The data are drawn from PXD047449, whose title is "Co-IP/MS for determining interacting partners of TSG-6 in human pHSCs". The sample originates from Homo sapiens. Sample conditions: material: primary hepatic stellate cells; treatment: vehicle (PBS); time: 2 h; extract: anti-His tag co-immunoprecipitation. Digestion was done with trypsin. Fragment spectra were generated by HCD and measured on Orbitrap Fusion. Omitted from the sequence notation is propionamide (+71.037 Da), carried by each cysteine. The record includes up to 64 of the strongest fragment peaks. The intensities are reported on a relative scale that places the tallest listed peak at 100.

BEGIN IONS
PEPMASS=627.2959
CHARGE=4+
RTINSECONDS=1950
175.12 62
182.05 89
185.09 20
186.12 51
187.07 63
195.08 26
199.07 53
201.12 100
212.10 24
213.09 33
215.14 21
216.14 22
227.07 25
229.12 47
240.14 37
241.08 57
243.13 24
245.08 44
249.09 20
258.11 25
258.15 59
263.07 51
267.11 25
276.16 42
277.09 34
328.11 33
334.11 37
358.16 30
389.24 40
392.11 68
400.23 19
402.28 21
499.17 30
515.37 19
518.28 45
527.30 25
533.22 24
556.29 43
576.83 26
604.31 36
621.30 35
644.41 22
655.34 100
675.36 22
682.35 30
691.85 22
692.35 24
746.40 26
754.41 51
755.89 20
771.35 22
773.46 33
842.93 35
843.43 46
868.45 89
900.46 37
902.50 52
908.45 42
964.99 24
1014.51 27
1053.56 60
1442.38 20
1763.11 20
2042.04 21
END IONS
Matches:
1) ADM(+15.99)EDLMSSKDDVGKNVHELEK (0.99)
Modified residues: oxidation on M3
Monoisotopic mass: 2505.1363 Da
Error: +7.2 ppm
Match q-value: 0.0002
Protein: Myosin-10 (MYH10, P35580)
Residues the ladder does not order: A1-D2, E4-D5, G14-K15, E21-K22
Ions assigned: 276.16 -> y2 +EK, 389.24 -> y3 +L, 518.28 -> y4 +E, 655.34 -> y5 +H, 754.41 -> y6 +V, 868.45 -> y7 +N, 1053.56 -> y9 +GK, 527.30 -> y9^2, 576.83 -> y10^2 +V, 691.85 -> y12^2 +DD, 755.89 -> y13^2 +K, 842.93 -> y15^2 +SS, 908.45 -> y16^2 +M, 964.99 -> y17^2 +L, 187.07 -> b2 +AD, 334.11 -> b3 +M(+15.99), 258.15 -> y2-H2O, 358.16 -> int(EDL), 392.11 -> int(DM(+15.99)E), 692.35 -> y12^2 iso1, 843.43 -> y15^2 iso1